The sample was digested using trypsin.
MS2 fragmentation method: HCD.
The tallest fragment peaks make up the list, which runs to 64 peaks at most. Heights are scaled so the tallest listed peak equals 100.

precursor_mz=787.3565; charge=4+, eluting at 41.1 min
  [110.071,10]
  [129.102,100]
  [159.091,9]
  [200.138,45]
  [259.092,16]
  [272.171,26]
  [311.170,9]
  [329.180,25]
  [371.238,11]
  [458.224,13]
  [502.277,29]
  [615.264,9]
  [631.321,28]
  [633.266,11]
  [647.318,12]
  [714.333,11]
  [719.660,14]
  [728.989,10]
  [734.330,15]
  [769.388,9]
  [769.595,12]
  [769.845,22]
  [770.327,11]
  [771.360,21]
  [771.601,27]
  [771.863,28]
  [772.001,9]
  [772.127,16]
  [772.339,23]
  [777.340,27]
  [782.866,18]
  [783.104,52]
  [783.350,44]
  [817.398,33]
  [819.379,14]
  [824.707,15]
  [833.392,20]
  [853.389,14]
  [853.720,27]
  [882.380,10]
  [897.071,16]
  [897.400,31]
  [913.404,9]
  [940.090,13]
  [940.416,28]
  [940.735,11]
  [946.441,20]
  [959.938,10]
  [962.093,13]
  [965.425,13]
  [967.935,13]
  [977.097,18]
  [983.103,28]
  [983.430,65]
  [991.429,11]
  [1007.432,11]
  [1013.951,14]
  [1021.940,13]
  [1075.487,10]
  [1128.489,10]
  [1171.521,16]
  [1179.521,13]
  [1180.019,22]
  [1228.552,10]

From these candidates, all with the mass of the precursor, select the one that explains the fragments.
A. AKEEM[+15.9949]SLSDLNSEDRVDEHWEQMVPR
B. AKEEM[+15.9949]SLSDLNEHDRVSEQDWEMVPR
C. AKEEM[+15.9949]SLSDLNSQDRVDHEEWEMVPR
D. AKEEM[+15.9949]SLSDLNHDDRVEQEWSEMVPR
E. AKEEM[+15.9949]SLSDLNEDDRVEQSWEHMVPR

Option C. The b and y ions that match come to 16 for A, 17 for B, 22 for C, 15 for D and 14 for E.

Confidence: 0.99
Peak labels:
y24 3+ isotope	983.430
p-NH3 4+	783.104
b2	200.138
y12-NH3 2+	783.350
y6	817.398
y22 3+ isotope	897.400
y4	502.277
y5	631.321
y24 3+	983.103
b20 3+	777.340
y2	272.171
b3	329.180
y25 4+ isotope	769.845
p-CH4SO 4+	771.360
y7	946.441
y22 3+	897.071
internal EE	259.092
y19 2+	1171.521
b19 3+	734.330
y16 2+	1013.951
y23 3+	940.090
b17 2+	967.935
b4	458.224
y25 4+	769.595
b9	1007.432
y3	371.238
b25 3+	991.429
y8	1075.487
H immonium	110.071
b22 3+	882.380
b3-H2O	311.170
W immonium	159.091
y14 2+	913.404